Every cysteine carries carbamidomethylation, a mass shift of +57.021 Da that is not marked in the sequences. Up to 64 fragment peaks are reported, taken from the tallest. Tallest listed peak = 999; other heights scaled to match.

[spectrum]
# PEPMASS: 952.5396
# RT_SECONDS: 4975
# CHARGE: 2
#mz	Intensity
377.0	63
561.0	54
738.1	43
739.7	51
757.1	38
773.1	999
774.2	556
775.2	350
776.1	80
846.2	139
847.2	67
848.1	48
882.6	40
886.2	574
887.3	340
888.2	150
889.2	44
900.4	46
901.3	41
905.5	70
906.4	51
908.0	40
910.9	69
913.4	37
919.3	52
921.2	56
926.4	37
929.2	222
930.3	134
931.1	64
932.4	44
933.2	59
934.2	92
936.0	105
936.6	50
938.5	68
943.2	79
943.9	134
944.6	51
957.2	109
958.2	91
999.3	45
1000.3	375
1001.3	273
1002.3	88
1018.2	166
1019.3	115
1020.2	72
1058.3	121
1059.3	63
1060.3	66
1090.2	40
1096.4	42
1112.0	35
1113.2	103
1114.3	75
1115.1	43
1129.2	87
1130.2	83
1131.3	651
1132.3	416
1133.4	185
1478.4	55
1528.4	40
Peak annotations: 377.0 [y3]; 757.1 [b8-H2O]; 773.1 [y7]; 774.2 [y7 iso1]; 846.2 [b9]; 847.2 [b9 iso1]; 886.2 [y8]; 887.3 [y8 iso1]; 929.2 [b10-H2O]; 930.3 [b10-H2O iso1]; 943.2 [precursor-H2O(2+)]; 957.2 [y9]; 1000.3 [b11-H2O]; 1001.3 [b11-H2O iso1]; 1018.2 [b11]; 1019.3 [b11 iso1]; 1058.3 [y10]; 1059.3 [y10 iso1]; 1113.2 [b12-H2O]; 1114.3 [b12-H2O iso1]; 1129.2 [y11]; 1131.3 [b12]; 1132.3 [b12 iso1]
Match: YAVVSAIAATAIPSLVMAR
Estimated probability: 0.90
Molecular formula: C86H146N22O24S | Monoisotopic mass: 1903.0601 Da | Precursor error: +2.4 ppm | Share of listed intensity explained: 66% | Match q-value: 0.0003 | Neutral mass: 1903.065 Da | Residues the ladder does not order: Y1-A8, P13-V16, M17-R19

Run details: Proteins were digested with trypsin. Fragmentation mode: CID. Fragment masses are of low resolution, good to about 0.5 m/z.